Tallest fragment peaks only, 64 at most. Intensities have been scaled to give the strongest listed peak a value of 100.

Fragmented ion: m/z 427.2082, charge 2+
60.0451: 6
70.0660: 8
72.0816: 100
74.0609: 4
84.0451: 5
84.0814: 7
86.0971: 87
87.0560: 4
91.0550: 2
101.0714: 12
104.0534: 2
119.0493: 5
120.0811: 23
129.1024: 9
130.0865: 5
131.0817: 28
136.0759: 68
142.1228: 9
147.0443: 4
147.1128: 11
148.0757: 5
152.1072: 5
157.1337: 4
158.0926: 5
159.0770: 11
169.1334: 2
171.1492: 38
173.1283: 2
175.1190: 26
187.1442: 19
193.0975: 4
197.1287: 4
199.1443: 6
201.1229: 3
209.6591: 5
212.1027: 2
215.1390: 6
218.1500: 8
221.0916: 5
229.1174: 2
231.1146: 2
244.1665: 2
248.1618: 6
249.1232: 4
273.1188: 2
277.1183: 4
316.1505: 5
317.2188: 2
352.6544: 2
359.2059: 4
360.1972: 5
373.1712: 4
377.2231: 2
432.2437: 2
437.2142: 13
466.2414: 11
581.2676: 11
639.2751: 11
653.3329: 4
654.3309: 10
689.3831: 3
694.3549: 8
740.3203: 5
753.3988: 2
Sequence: LTSDFDR
Posterior probability: 0.85
Not ruled out: anything else - 0.15
Calculated mass: 852.3977 Da
Share of listed intensity explained: 31%
Backbone bonds with an ion: 4 of 6
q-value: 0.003
Protein: Malic enzyme (ME1, A0ABI7X4M8)
Residues: 77-83
Order taken from the database: S3-D4, F5-D6
Interpreted peaks: 60.0451 (immonium S), 74.0609 (immonium T), 86.0971 (immonium L/I), 120.0811 (immonium F), 158.0926 (y1-NH3), 175.1190 (y1), 187.1442 (a2), 197.1287 (b2-H2O), 215.1390 (b2), 273.1188 (y2-NH3), 437.2142 (y3), 639.2751 (y5), 740.3203 (y6)

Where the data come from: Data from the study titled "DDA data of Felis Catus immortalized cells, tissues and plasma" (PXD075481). The analysed material came from Felis catus. Sample conditions: material: brain tissue; health: healthy. enzyme=trypsin. Recorded with HCD fragmentation (instrument: Q Exactive HF).